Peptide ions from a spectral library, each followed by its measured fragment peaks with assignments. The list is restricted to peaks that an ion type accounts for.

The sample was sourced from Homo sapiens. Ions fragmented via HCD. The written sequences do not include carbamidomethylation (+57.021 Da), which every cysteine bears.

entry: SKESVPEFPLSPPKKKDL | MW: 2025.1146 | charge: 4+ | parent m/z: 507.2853
# Product m/z	Int. (%)	annotation
120.081	100	Imm-F
132.102	9	y1+
199.107	10	b2-NH3+
211.144	13	y5+++
227.102	29	internal PE
298.175	16	internal PLS
327.166	5	b3-H2O+
345.181	7	b3+
374.169	10	internal PEF
374.900	25	y10+++
413.262	19	y7++
414.199	7	b4-H2O+
432.207	9	b4+
456.779	18	y8++
499.290	19	y13+++
503.278	6	a5+
531.277	40	b5+
552.837	6	y10-H2O++
553.342	6	y10-NH3++
561.846	77	y10++
635.380	23	y11++
699.895	8	y12++
728.469	12	y6+
748.423	8	y13++
757.375	27	b7+
825.517	39	y7+
912.547	22	y8+
1025.623	6	y9+
1122.691	9	y10+
Confidence: 0.99

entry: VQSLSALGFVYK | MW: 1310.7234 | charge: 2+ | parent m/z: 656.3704
# Product m/z	Int. (%)	annotation
120.081	6	Imm-F
129.102	10	y1-H2O+
130.086	5	y1-NH3+
136.076	4	Imm-Y
147.113	10	y1+
157.133	6	internal AL-CO
173.128	4	internal SL-CO
183.113	4	internal SL-H2O
185.128	3	internal AL
198.087	3	internal QS-H2O
200.139	5	a2+
201.123	5	internal SL
211.108	35	b2-NH3+
216.098	5	internal QS
228.134	58	b2+
292.166	3	y2-H2O+
297.156	21	b3-H2O+
304.165	4	internal GFV
310.176	21	y2+
311.172	6	internal QSL-H2O
315.166	20	b3+
318.182	3	internal LGF
329.183	3	internal QSL
409.245	15	y3+
533.800	3	y10-H2O++
556.313	9	y4+
597.831	14	y11-H2O++
613.334	31	y5+
726.419	19	y6+
797.454	17	y7+
884.486	49	y8+
997.572	19	y9+
1066.594	6	y10-H2O+
1084.603	100	y10+
1195.634	9	y11-NH3+
Confidence: 0.99